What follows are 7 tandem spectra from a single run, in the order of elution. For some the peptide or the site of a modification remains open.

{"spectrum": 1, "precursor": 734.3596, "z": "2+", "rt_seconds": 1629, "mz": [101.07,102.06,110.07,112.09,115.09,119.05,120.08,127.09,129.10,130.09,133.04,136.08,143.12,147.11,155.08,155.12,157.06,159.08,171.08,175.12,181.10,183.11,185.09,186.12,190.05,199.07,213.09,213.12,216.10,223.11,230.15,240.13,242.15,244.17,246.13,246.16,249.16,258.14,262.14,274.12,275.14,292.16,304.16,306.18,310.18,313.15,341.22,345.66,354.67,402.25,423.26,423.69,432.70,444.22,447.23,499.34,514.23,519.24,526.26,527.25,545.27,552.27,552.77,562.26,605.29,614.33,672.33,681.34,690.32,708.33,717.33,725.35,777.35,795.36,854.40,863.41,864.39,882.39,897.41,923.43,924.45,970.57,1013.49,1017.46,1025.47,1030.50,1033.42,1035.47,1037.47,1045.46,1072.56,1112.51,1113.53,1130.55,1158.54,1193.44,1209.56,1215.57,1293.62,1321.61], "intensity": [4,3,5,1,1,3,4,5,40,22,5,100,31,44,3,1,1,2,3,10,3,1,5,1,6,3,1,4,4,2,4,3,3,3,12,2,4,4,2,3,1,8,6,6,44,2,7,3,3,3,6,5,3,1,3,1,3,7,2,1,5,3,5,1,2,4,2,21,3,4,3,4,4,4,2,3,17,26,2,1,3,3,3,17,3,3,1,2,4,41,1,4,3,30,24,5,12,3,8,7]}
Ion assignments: 112.09 = immonium R-NH3, 129.10 = y1-H2O, 130.09 = y1-NH3, 136.08 = immonium Y, 147.11 = y1, 292.16 = y2-H2O, 310.18 = y2, 345.66 = b5-H2O++, 354.67 = b5++, 423.26 = y3, 432.70 = b7-H2O++, 444.22 = b3, 514.23 = b8-H2O++, 527.25 = b4-H2O, 545.27 = b4, 690.32 = b5-H2O, 708.33 = b5, 725.35 = p-H2O++, 777.35 = b6-H2O, 795.36 = b6, 854.40 = a7, 864.39 = b7-H2O, 882.39 = b7, 1017.46 = a8, 1045.46 = b8, 1130.55 = a9, 1158.54 = b9, 1293.62 = y10-H2O, 1321.61 = b10
Match: RTE(+57.02)TYSSYIYK
Chance of being right: 50%
Next best: (+57.02)-RTETYSSYIYK [15%]; none of these [35%]
Precursor neutral mass: 1466.705 Da

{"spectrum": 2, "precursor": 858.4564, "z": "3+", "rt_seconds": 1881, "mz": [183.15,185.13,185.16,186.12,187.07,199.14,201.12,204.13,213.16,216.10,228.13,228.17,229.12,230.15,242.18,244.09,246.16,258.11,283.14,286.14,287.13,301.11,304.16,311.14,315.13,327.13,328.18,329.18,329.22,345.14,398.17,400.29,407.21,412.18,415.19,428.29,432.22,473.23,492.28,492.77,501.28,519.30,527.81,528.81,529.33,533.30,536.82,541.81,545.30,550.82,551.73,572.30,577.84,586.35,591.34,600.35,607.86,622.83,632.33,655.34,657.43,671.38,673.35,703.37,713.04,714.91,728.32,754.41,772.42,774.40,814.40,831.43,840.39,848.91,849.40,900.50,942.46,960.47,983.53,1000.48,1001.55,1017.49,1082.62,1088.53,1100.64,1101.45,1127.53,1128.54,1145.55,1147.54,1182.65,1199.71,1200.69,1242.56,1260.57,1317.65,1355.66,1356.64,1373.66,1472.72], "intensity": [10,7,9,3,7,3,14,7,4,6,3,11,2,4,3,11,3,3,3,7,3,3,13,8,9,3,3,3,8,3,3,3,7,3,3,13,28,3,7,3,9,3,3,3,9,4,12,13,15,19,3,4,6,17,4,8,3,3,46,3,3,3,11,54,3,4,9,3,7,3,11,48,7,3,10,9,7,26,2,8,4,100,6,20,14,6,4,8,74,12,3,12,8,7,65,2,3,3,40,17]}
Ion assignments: 185.16 = int. VL-CO, 187.07 = int. GE, 199.14 = int. VV, 201.12 = int. VT, 213.16 = int. VL, 216.10 = int. NE-CO, 228.17 = b2, 229.12 = int. LD, 230.15 = int. TK, 244.09 = int. NE, 258.11 = int. EQ, 286.14 = int. LDG, 287.13 = y2-NH3, 301.11 = int. DGAG, 304.16 = y2, 315.13 = int. GEQ, 327.13 = int. NET-H2O, 328.18 = int. VLD, 329.18 = int. SIQ, 329.22 = b3, 345.14 = int. NET, 400.29 = a4, 407.21 = y7-H2O++, 415.19 = y3-NH3, 428.29 = b4, 432.22 = y3, 473.23 = int. TKNE, 492.28 = b9-H2O++, 492.77 = b9-NH3++, 501.28 = b9++, 529.33 = b5, 541.81 = b10-H2O++, 545.30 = y4, 550.82 = b10++, 591.34 = b11-H2O++, 600.35 = b11++, 632.33 = y5, 657.43 = b6, 703.37 = y6, 814.40 = y7-NH3, 831.43 = y7, 900.50 = b8, 942.46 = y8-H2O, 960.47 = y8, 1001.55 = b9, 1017.49 = y9, 1082.62 = b10-H2O, 1088.53 = y10, 1127.53 = y11-H2O, 1128.54 = y11-H2O M+1, 1145.55 = y11, 1182.65 = b11-NH3, 1242.56 = y12-H2O, 1260.57 = y12, 1355.66 = y13-H2O, 1356.64 = y13-NH3, 1373.66 = y13, 1472.72 = y14
Match: KVTVTKNETVVLDGAGEQASIQER as its M+1 isotope
Chance of being right: 99%
Next best: -
Mods: none | Calculated monoisotopic mass: 2571.3504 Da | Precursor neutral mass: 2572.347 Da (M+1 peak)

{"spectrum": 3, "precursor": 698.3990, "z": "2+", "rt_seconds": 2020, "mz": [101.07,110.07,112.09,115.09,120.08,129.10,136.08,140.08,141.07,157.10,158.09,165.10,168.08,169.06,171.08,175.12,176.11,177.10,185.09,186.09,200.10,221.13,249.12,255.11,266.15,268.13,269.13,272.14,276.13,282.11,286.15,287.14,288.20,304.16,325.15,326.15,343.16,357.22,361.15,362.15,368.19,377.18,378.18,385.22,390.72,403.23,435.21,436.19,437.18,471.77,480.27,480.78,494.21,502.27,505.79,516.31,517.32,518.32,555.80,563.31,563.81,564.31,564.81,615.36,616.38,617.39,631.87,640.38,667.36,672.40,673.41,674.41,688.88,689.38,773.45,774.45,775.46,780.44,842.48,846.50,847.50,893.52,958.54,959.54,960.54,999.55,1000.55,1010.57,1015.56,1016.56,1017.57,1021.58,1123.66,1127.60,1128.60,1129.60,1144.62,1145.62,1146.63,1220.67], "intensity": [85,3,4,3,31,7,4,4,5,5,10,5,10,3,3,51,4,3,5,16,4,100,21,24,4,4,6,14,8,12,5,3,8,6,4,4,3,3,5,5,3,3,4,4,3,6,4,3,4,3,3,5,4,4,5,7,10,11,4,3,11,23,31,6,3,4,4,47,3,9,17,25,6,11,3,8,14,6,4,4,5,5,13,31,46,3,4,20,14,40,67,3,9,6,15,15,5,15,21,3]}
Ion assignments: 101.07 = immonium Q, 112.09 = immonium R-NH3, 158.09 = y1-NH3, 175.12 = y1, 255.11 = b2-NH3, 272.14 = b2, 357.22 = a3, 368.19 = b3-NH3, 385.22 = b3, 390.72 = b7++, 502.27 = y4, 505.79 = y9++, 615.36 = y5, 631.87 = y11-NH3++, 640.38 = y11++, 689.38 = p-NH3++, 780.44 = b7, 842.48 = y7, 893.52 = b8, 1010.57 = y9, 1021.58 = b9, 1123.66 = y10, 1220.67 = b11
Match: DRLPANLIQAQR as its M+1 isotope
Chance of being right: 99%
Next best: -
Mods: none | Calculated monoisotopic mass: 1393.7790 Da | Precursor neutral mass: 1394.783 Da (M+1 peak)

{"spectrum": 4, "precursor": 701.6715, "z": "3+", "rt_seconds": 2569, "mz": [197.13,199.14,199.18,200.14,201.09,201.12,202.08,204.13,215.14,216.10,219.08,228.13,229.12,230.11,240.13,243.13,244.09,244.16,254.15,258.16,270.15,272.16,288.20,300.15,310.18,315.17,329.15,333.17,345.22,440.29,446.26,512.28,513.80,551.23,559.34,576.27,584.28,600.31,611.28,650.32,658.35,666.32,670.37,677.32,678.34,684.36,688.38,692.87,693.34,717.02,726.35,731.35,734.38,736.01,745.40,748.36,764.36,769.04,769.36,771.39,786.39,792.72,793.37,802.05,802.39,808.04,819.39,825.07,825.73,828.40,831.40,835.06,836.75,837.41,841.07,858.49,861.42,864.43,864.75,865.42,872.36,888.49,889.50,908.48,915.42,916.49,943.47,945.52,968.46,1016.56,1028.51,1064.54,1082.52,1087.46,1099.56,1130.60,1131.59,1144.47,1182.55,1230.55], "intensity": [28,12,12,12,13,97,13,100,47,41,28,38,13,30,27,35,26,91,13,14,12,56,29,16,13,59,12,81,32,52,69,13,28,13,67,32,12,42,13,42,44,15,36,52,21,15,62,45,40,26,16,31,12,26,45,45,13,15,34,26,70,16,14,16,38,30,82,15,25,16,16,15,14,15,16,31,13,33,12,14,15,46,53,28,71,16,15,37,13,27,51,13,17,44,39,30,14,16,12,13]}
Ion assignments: none made
Match: unassigned
Precursor neutral mass: 2101.993 Da

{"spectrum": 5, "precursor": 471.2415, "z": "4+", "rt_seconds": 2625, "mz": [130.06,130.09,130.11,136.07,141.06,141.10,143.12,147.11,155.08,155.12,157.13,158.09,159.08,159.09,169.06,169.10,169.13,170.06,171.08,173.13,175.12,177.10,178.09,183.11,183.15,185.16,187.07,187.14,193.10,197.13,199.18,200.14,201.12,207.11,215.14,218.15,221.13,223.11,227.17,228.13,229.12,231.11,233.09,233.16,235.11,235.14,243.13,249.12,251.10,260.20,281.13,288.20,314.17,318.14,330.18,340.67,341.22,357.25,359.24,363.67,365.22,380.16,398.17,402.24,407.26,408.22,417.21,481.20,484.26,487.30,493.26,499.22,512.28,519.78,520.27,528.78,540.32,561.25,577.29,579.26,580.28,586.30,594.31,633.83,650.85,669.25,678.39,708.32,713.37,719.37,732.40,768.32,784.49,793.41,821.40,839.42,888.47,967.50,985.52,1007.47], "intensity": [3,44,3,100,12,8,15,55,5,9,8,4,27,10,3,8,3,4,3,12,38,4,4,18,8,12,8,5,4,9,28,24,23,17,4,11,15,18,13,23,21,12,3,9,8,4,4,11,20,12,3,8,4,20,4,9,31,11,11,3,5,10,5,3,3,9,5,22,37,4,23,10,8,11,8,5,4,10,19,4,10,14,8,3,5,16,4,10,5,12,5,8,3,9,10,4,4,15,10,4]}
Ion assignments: 130.09 = y1-NH3, 136.07 = immonium Y, 147.11 = y1, 223.11 = a2, 233.09 = b2-H2O, 251.10 = b2, 260.20 = y2, 380.16 = b3-H2O, 398.17 = b3, 407.26 = y3, 481.20 = b4-H2O, 484.26 = y8-H2O++, 493.26 = y8++, 499.22 = b4, 519.78 = y9-H2O++, 520.27 = y9-NH3++, 528.78 = y9++, 577.29 = y10-H2O++, 579.26 = int. PGH(+15.99)RD, 580.28 = b5-H2O, 586.30 = y10++, 633.83 = y11-H2O++, 678.39 = y5, 888.47 = y7, 967.50 = y8-H2O, 985.52 = y8
Match: YSFTVIDAPGH(+15.99)RDFIK
Chance of being right: 40%
Next best: YSFTVIDAP(+15.99)GHRDFIK [25%]; none of these [35%]
Precursor neutral mass: 1880.937 Da

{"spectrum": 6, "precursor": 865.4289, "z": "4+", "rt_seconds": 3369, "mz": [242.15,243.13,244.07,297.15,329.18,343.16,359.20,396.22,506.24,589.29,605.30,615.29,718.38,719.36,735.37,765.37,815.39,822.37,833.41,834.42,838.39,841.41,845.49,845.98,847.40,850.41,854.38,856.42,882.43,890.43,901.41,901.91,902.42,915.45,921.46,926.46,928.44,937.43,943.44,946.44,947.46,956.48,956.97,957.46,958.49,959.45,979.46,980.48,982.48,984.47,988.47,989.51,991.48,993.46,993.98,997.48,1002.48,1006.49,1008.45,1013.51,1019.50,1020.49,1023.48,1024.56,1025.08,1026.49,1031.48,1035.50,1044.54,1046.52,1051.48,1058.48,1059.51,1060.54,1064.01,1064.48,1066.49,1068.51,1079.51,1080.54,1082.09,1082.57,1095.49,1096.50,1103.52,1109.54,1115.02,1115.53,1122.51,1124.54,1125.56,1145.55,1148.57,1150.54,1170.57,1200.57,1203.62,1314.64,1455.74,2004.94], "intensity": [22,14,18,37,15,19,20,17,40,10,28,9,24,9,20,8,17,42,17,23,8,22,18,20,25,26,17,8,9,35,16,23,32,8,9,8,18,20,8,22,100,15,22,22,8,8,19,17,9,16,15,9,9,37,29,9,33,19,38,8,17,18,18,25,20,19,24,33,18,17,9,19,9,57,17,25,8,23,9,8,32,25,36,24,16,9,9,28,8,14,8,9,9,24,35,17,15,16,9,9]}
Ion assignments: 242.15 = b2, 297.15 = int. PQA, 329.18 = y3-NH3, 343.16 = int. VDAG, 396.22 = int. PQAV, 506.24 = y4, 605.30 = y5, 718.38 = y6, 815.39 = y7-H2O, 833.41 = y7, 890.43 = y8, 902.42 = b16++, 947.46 = y9, 979.46 = b9-H2O, 993.46 = b18-H2O++, 997.48 = b9, 1002.48 = b18++, 1060.54 = y10, 1115.02 = b20++, 1150.54 = b21++, 1455.74 = y14
Match: (+57.02)-AIVDAGFEHPSEVQHESIPQAVLGGDIVC(+57.02)QAK
Chance of being right: 20%
Next best: AIVDAGFEH(+57.02)PSEVQHESIPQAVLGGDIVC(+57.02)QAK [5%]; none of these [75%]
Precursor neutral mass: 3457.686 Da

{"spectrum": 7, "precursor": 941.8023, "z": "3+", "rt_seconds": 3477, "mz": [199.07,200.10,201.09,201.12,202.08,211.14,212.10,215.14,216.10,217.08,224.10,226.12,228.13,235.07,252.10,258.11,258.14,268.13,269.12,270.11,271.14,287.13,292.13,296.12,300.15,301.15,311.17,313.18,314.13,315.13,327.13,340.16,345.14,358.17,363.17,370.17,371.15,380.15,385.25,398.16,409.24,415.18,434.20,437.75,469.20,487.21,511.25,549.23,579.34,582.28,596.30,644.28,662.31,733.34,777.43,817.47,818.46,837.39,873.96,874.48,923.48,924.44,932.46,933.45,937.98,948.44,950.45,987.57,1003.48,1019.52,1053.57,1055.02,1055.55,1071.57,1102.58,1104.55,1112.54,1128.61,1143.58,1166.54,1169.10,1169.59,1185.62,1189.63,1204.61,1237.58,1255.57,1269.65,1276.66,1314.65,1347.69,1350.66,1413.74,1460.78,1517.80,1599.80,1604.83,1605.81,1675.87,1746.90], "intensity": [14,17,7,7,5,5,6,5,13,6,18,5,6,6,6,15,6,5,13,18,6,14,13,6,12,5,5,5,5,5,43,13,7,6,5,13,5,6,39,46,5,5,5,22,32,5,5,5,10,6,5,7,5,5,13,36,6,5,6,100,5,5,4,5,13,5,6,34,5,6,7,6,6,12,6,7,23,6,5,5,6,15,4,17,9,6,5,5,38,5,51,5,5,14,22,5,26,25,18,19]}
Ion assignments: 199.07 = b2-H2O, 200.10 = int. QA, 211.14 = int. LP, 216.10 = int. SAG, 217.08 = b2, 258.14 = int. SGI, 270.11 = b3-H2O, 271.14 = int. QAA, 287.13 = int. SAGA, 292.13 = int. YQ, 300.15 = int. ALD, 313.18 = int. GAAL, 327.13 = b4-H2O, 345.14 = b4, 358.17 = int. QAAS, 385.25 = y3, 398.16 = b5-H2O, 434.20 = int. AYQA, 437.75 = y7++, 469.20 = b6-H2O, 487.21 = b6, 579.34 = y4, 582.28 = b7-H2O, 777.43 = y6, 873.96 = y17++, 874.48 = y7, 937.98 = y18++, 987.57 = y8, 1019.52 = y19++, 1055.02 = y20++, 1102.58 = y9, 1112.54 = y21++, 1169.10 = y22++, 1189.63 = y10, 1204.61 = y23++, 1276.66 = y11, 1347.69 = y12, 1460.78 = y13, 1517.80 = y14, 1604.83 = y15, 1675.87 = y16, 1746.90 = y17
Match: ESAGAALDAYQAASGIASSDLPPTH(+57.02)PIR
Chance of being right: 90%
Next best: -
Mods: carbamidomethylation on H25 | Calculated monoisotopic mass: 2822.3835 Da | Precursor error: +0.6 ppm | Precursor neutral mass: 2822.385 Da

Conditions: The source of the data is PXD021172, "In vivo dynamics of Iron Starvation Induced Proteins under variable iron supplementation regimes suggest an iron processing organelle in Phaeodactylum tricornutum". Sampled organism(s): Phaeodactylum tricornutum. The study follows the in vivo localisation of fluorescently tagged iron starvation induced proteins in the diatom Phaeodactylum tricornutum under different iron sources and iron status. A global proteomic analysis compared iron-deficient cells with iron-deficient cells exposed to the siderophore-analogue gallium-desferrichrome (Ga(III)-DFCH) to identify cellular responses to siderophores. The digestion used trypsin. MS/MS acquired on Q Exactive Plus.